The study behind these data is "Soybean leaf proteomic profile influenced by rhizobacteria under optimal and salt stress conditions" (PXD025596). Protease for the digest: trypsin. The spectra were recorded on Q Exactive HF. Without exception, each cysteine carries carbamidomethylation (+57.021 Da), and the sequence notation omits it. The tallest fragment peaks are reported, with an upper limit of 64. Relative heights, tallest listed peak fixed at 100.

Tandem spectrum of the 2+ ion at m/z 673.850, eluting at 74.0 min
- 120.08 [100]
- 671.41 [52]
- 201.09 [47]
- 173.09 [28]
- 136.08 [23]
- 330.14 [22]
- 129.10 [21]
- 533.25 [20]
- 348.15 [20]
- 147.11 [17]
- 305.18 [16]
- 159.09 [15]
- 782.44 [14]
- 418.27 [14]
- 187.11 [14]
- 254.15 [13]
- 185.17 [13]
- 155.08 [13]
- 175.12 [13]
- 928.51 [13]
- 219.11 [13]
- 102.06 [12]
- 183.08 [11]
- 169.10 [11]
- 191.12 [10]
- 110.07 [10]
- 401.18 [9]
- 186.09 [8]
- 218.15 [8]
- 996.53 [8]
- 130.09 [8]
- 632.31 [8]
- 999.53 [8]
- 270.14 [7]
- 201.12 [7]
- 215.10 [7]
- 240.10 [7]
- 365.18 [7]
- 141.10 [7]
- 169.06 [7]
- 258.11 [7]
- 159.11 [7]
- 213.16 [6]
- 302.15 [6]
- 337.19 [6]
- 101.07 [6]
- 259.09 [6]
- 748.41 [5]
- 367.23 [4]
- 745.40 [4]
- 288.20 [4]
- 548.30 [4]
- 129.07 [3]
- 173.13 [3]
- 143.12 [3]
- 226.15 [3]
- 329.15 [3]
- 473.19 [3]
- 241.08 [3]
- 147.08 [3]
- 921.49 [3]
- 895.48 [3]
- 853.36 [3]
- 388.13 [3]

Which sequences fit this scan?
1. EAFAEQPGVLSAK	confident

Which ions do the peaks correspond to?
101.07 [imm Q], 102.06 [a1+], 120.08 [imm F], 129.10 [y1-H2O+], 130.09 [y1-NH3+], 147.11 [y1+], 155.08 [PG internal], 173.09 [a2+], 183.08 [b2-H2O+], 185.17 [VL-CO internal], 191.12 [AF-CO internal], 201.09 [b2+], 201.12 [y2-NH3+], 213.16 [VL internal], 218.15 [y2+], 219.11 [AF internal], 240.10 [EQ-H2O internal], 254.15 [PGV internal], 258.11 [EQ internal], 305.18 [y3+], 329.15 [AEQ internal], 330.14 [b3-H2O+], 348.15 [b3+], 367.23 [PGVL internal], 401.18 [b4-H2O+], 418.27 [y4+], 671.41 [y7+], 782.44 [y8-NH3+], 928.51 [y9+]
Probable co-eluting peptide: DVEEEIVPTCR/2 at m/z 673.82, with 175.12 [y1+], 215.10 [b2+], 473.19 [b4+], 533.25 [y4+], 632.31 [y5+], 745.40 [y6+]